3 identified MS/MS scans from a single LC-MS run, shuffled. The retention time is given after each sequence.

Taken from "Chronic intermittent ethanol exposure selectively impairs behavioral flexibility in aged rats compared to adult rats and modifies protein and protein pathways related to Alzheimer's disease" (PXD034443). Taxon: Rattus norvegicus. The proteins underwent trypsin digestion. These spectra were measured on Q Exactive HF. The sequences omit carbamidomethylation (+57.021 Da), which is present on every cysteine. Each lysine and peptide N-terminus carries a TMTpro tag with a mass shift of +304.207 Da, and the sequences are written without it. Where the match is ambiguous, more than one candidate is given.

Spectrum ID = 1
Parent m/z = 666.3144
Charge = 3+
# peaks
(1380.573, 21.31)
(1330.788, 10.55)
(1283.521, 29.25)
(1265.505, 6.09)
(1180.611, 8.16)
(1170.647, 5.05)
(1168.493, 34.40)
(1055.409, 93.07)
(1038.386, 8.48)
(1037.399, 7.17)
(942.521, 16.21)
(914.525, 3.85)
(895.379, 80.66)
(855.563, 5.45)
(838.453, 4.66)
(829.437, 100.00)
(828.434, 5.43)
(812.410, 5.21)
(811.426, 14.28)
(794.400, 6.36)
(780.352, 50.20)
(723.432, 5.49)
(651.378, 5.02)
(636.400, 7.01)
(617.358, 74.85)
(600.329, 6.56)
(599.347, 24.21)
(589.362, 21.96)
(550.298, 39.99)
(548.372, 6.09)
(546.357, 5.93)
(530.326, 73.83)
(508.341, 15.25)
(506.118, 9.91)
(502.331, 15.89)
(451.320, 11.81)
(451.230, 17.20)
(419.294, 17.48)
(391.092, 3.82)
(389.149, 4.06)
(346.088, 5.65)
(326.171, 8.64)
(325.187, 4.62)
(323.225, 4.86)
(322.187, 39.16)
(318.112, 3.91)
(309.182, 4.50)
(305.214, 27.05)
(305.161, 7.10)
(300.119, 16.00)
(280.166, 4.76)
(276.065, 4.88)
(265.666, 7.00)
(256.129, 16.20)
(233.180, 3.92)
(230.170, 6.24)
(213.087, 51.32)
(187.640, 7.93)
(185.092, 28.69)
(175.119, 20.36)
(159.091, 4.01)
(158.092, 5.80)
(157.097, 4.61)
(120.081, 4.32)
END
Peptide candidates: {"PQSPDLCDDDVEFR": "confident"}
Annotated peaks: 829.437 b5; 1055.409 y8; 895.379 y7; 617.358 b3; 530.326 b2; 213.087 internal PD; 780.352 y6; 550.298 y4; 322.187 y2; 1168.493 y9; 1283.521 y10; 185.092 internal SP; 305.214 cleaved tag; 599.347 b3-H2O; 589.362 a3; 1380.573 y11; 175.119 y1; 451.230 y3; 942.521 b6; 300.119 internal SPD; 502.331 a2; 811.426 b5-H2O; 506.118 internal CDDD; 326.171 internal PDL; 1038.386 y8-NH3; 1037.399 y8-H2O; 305.161 y2-NH3; 600.329 b3-NH3; 1265.505 y10-H2O; 158.092 y1-NH3; 346.088 internal DDD; 812.410 b5-NH3; 276.065 internal CD; 157.097 internal SP-CO; 120.081 F immonium; 389.149 internal DLC; 914.525 a6; 391.092 internal CDD
Recorded at 61.3 min

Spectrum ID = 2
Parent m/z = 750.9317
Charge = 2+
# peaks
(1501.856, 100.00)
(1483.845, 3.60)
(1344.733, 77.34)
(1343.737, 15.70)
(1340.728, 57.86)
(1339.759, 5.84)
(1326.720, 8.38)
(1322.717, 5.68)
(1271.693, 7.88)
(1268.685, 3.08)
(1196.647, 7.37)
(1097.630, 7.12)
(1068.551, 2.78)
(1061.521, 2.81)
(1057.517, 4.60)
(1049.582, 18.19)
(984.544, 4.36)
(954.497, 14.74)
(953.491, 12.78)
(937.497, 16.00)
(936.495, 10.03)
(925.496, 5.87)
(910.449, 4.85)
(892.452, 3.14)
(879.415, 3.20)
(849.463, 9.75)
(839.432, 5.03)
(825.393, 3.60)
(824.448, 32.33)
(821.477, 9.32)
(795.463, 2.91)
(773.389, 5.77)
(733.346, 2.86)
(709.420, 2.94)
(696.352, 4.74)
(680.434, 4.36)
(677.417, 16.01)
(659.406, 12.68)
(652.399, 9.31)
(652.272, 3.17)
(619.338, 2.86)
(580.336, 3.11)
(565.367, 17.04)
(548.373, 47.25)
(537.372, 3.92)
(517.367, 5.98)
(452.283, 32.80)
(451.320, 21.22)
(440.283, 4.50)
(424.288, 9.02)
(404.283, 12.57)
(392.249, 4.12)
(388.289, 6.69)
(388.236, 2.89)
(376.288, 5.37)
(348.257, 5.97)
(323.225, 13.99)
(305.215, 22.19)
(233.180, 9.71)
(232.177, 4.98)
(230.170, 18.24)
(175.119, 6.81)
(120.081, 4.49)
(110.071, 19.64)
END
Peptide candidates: {"FISGDEPK": "confident"}
Annotated peaks: 548.373 y2; 452.283 b1; 824.448 b5; 305.215 cleaved tag; 451.320 y1; 1049.582 y7; 565.367 b2; 677.417 y3; 954.497 b6 isotope; 953.491 b6; 659.406 y3-H2O; 936.495 y6; 849.463 y5; 652.399 b3; 424.288 a1; 925.496 a6; 120.081 F immonium; 537.372 a2; 709.420 b4
Recorded at 54.7 min

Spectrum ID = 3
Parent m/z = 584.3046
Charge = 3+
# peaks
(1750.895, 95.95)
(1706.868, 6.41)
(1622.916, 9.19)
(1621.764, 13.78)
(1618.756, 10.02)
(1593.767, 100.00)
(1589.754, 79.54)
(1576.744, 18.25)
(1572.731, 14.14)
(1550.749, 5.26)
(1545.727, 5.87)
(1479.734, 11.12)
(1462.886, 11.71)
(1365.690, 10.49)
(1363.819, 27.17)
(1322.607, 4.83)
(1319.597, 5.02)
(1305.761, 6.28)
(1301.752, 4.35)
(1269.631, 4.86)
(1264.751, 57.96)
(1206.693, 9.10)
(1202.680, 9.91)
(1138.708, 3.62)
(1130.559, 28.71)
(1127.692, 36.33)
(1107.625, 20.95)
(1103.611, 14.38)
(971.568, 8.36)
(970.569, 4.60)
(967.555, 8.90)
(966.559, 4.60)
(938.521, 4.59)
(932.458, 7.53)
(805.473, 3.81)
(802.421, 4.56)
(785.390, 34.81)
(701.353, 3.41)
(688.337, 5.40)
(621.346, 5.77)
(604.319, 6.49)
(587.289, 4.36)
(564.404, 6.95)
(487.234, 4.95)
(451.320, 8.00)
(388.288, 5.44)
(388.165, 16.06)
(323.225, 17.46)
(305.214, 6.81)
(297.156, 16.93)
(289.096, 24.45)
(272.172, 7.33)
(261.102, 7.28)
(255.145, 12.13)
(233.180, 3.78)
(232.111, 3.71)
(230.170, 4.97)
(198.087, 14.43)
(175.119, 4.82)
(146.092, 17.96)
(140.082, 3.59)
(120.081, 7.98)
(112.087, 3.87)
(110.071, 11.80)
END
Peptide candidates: {"CRPTFPTSNNPR": "confident"}
Annotated peaks: 1750.895 precursor; 785.390 y7; 1130.559 y10; 255.145 y2-NH3; 1479.734 b10; 1365.690 b9; 120.081 F immonium; 932.458 y8; 272.172 y2; 305.214 cleaved tag; 604.319 b2-NH3; 621.346 b2; 688.337 y6; 1269.631 y11-NH3; 175.119 y1; 802.421 b4-NH3; 587.289 y5; 112.087 R-NH3 immonium
Recorded at 29.9 min